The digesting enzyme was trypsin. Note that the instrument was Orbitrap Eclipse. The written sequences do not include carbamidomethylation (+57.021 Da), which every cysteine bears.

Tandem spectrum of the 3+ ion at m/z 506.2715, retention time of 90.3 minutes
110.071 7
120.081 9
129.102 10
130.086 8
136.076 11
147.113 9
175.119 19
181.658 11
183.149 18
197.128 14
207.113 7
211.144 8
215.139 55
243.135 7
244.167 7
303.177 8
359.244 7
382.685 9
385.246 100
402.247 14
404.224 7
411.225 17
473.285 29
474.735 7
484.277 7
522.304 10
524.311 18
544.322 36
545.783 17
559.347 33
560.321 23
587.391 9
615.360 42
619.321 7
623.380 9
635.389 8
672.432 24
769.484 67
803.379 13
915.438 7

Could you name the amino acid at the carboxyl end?
Arginine, written R.

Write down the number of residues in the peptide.
Residues: 15.

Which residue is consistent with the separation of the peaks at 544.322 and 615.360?
It works out to 71.038, which fits alanine (A) (residue mass 71.037).

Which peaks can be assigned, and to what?
175.119 -> y1 +R | 303.177 -> y2 +Q | 402.247 -> y3 +V | 473.285 -> y4 +A | 544.322 -> y5 +A | 615.360 -> y6 +A | 803.379 -> b8 | 484.277 -> b5-H2O

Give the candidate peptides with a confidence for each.
TTVSLADDVAAAVQR, probability 0.99
Apparently also in the isolation window: EIPLAEIVK [z=2] - 147.113 -> y1 | 243.135 -> b2 | 524.311 -> b5 | 559.347 -> y5 | 672.432 -> y6 | 769.484 -> y7